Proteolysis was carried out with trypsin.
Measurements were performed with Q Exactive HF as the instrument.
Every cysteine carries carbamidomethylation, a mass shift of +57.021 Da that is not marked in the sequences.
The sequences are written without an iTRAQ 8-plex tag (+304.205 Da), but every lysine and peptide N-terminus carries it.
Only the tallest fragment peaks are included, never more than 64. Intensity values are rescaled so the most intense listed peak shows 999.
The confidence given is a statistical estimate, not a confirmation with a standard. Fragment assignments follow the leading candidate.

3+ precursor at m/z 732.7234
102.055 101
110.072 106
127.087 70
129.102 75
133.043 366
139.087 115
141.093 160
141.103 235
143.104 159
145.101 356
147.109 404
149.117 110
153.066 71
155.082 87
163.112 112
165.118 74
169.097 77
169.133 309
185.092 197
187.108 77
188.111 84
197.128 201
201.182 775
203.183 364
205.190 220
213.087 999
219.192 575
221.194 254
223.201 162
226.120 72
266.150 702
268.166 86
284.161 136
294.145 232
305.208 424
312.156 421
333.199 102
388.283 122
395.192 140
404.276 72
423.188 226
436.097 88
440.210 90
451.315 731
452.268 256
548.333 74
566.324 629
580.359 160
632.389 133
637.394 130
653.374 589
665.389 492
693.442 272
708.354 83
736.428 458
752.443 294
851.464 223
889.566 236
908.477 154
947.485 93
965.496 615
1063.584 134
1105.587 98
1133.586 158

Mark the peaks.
{"y1+ +K": 451.315, "y3+ +SD": 653.374, "y4+ +V": 752.443, "y7+ +PDV": 1063.584, "b2+ +FN": 566.324, "b3+ +V": 665.389, "b4+ +A": 736.428, "b5+ +N[+0.9840]": 851.464, "b6+ +G": 908.477, "b7+ +G": 965.496, "b9+ +PA": 1133.586, "y2-H2O+": 548.333, "b7-H2O+": 947.485, "a3+": 637.394, "a9+": 1105.587, "internal-GPA": 226.120, "internal-PAP": 266.150, "internal-PDV": 312.156}

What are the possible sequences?
- FNVAN[+0.9840]GGPAPDVVSDK - 99%

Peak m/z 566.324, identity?
Identity of m/z 566.324: b2+ - the first 2 residues (FN), charge 1+.